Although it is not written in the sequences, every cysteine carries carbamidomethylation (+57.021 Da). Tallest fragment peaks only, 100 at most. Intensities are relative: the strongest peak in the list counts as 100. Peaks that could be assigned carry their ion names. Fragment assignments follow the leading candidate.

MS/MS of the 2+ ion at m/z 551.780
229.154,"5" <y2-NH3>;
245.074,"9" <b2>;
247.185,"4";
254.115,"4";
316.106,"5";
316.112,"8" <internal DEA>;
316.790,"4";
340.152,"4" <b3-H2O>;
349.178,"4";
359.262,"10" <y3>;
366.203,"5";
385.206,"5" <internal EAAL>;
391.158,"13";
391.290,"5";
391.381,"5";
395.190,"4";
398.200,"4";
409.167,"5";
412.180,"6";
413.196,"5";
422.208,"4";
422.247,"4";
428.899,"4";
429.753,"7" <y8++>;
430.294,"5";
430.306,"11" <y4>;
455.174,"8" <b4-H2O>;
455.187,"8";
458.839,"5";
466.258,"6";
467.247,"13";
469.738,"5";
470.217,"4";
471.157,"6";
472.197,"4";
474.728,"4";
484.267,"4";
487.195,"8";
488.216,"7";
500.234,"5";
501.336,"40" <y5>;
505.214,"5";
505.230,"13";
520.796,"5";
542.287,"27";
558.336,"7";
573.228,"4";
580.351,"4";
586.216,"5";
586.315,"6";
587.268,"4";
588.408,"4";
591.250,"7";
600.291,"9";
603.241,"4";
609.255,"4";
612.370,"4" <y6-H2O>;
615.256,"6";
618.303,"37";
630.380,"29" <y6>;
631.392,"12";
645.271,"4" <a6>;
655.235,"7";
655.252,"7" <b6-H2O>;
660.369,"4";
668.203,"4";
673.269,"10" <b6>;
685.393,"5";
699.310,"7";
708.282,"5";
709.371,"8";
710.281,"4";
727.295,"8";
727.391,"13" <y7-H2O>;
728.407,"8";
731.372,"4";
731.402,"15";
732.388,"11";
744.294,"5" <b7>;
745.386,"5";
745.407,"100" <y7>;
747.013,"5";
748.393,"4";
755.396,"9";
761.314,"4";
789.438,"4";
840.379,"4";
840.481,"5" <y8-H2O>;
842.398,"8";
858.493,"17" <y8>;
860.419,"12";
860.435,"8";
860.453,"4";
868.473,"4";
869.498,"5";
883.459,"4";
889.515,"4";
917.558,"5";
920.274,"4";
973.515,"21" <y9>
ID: EDLDEAALVK
Reliability: near certain
Other contenders: none in contention
Mods: none | Molecular formula: C47H79N11O19 | Calculated mass: 1101.5554 Da | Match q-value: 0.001 | Observed mass: 1101.545 Da | Peptide ends: one end was not made by the enzyme | Order not shown by the fragments: L8-K10

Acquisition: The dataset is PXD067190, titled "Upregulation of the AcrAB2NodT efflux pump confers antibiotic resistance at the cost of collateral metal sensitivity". Species: Caulobacter vibrioides. Recorded for this sample: material: whole cells (total protein fraction). Protein digestion was performed with trypsin. Run on timsTOF Pro.